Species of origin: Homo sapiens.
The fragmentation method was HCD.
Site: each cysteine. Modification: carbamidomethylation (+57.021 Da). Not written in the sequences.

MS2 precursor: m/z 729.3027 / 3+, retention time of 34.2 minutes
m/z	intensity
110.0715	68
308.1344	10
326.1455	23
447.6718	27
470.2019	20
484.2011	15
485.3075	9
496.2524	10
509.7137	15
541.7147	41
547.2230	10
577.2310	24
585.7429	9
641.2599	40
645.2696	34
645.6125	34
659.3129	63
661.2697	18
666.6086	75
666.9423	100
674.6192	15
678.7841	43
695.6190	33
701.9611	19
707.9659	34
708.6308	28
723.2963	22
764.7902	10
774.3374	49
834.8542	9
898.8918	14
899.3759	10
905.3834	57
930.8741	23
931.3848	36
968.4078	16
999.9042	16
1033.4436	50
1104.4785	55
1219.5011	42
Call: TSHEDM[Oxidation]IHDAQMDYYGTR (confident, 99%)
Matched intensity: 72%
Bond coverage: 11 of 17
From protein: Protein SEC13 homolog (SEC13, P55735)
Position in protein: 10-27
Observed mass: 2184.886 Da
Order taken from the database: E4-I7, Y15-R18
Marked peaks:
110.0715	68	H immonium
308.1344	10	b3-H2O+
326.1455	23	b3+
447.6718	27	?
470.2019	20	?
484.2011	15	b8++
485.3075	9	?
496.2524	10	y4+
509.7137	15	?
541.7147	41	b9++
547.2230	10	?
577.2310	24	b10++
585.7429	9	?
641.2599	40	b11++
645.2696	34	?
645.6125	34	?
659.3129	63	y5+
661.2697	18	?
666.6086	75	y16+++
666.9423	100	y16+++ M+1
674.6192	15	?
678.7841	43	y11++
695.6190	33	y17+++
701.9611	19	?
707.9659	34	p-CH4SO+++
708.6308	28	?
723.2963	22	p-H2O+++
764.7902	10	?
774.3374	49	y6+
834.8542	9	?
898.8918	14	?
899.3759	10	?
905.3834	57	y7+
930.8741	23	y15++
931.3848	36	?
968.4078	16	?
999.9042	16	?
1033.4436	50	y8+
1104.4785	55	y9+
1219.5011	42	y10+